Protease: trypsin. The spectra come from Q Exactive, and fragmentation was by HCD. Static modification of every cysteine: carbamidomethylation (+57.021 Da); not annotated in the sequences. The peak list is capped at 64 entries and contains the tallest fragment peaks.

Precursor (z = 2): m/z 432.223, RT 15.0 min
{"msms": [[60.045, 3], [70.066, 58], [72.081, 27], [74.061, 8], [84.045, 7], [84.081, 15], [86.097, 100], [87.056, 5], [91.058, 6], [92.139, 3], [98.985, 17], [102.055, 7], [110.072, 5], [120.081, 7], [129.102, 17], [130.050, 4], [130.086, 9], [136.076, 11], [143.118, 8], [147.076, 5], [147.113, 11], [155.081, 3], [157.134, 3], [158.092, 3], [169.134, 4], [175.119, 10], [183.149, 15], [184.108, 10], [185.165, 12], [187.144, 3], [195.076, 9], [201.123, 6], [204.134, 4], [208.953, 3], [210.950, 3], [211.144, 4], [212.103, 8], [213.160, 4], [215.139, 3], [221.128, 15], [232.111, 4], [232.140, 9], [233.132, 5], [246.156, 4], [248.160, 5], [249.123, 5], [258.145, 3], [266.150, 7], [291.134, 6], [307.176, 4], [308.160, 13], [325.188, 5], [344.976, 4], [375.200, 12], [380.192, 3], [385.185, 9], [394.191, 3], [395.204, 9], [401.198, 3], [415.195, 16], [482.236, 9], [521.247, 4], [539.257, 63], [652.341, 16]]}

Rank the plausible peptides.
1. NPLGSYGR (confidence 0.99)

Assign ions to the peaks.
immonium L/I = 86.097, y5 = 539.257, immonium P = 70.066, y6 = 652.341, internal PL-28 = 183.149, b3-17 = 308.160, y7^2 = 375.200, immonium Y = 136.076, y1 = 175.119, a2 = 184.108, b2-17 = 195.076, y3 = 395.204, y2 = 232.140, y4 = 482.236, b2 = 212.103, a1 = 87.056, b3 = 325.188, internal PL = 211.144, y5-18 = 521.247, b3-18 = 307.176, immonium S = 60.045, y1-17 = 158.092, internal LGS = 258.145